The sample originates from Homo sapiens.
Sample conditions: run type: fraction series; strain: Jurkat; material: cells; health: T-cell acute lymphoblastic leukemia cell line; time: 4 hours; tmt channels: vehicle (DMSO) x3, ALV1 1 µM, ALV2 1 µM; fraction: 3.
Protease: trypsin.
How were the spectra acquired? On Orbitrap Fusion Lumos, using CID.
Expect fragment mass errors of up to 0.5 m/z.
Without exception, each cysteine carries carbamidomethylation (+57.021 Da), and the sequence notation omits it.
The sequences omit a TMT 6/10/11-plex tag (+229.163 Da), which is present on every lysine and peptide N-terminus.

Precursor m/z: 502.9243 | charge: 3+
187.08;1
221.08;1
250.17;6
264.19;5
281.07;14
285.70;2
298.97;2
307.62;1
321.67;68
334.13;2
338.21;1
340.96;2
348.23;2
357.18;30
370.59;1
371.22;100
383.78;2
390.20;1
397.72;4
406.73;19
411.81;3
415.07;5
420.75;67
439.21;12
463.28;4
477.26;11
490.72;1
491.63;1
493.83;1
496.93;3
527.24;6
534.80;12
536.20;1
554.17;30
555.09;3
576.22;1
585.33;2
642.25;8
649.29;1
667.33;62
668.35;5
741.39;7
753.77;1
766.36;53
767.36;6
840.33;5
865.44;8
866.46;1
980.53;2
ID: CHDVVIDTYR
Confidence: confident, 99%
PTMs: only the fixed ones | Matched intensity: 82% | Bonds covered: 8 of 9 | Organism: Homo sapiens
What each peak is: 264.19 is b2(2+), 321.67 is b3(2+), 334.13 is y5(2+), 371.22 is b4(2+), 390.20 is b1, 411.81 is b5-H2O(2+), 420.75 is b5(2+), 439.21 is y3, 477.26 is b6(2+), 496.93 is precursor-H2O(3+), 527.24 is b2, 534.80 is b7(2+), 554.17 is y4, 555.09 is y4 13C, 585.33 is b8(2+), 642.25 is b3, 667.33 is y5, 668.35 is y5 13C, 741.39 is b4, 766.36 is y6, 767.36 is y6 13C, 840.33 is b5, 865.44 is y7, 866.46 is y7 13C, 980.53 is y8